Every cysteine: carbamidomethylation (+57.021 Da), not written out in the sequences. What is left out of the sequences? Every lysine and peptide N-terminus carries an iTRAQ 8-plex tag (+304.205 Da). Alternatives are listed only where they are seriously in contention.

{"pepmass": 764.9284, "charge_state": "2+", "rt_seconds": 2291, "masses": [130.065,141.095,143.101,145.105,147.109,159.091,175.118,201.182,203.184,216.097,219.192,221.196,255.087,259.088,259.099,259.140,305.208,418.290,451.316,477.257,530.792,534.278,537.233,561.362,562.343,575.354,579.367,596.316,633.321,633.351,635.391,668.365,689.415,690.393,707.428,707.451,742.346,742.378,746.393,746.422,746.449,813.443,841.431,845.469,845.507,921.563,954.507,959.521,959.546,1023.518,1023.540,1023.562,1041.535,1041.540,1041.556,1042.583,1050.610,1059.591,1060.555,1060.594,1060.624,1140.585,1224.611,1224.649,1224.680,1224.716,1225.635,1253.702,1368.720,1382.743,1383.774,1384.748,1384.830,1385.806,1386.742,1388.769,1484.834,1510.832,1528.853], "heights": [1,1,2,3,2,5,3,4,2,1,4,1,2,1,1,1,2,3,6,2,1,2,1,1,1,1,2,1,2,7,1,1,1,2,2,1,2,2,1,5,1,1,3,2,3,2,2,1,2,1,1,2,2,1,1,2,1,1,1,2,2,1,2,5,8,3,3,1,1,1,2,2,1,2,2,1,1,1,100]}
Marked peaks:
* 175.118 = y(1)+
* 575.354 = y(5)+
* 742.378 = b(3)+
* 841.431 = b(4)+
* 954.507 = b(5)+
* 1041.556 = b(6)+
* 1253.702 = b(8)+
* 259.140 = y(2)-NH3+
* 1023.540 = b(6)-H2O+
* 813.443 = a(4)+
* 1528.853 = p+
Ranked matches:
1. Q(-17.03)YYVLSVLTR, low

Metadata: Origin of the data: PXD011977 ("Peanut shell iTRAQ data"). The sample was sourced from Arachis hypogaea. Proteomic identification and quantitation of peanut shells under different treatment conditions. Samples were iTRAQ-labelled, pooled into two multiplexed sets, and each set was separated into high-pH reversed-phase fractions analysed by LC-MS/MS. Sample conditions: run type: fraction series; material: shell; extract: high-pH reversed-phase peptide fraction; itraq channels: mixed treatment conditions. Peptides were generated by digestion with trypsin. Spectra were acquired on TripleTOF 5600.